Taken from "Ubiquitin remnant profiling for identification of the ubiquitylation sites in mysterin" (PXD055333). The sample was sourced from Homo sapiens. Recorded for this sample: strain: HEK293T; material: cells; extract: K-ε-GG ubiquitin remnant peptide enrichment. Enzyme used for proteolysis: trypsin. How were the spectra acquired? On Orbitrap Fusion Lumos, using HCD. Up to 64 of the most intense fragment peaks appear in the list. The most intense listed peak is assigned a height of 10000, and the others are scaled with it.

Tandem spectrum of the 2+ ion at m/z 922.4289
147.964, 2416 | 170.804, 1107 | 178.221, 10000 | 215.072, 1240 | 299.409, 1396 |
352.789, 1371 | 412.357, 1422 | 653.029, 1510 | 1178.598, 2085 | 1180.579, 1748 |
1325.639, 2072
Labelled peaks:
1178.60  y9
1325.64  y10 +F
ID: AMMNAFK[GG]EITTMADR
How sure: 0.60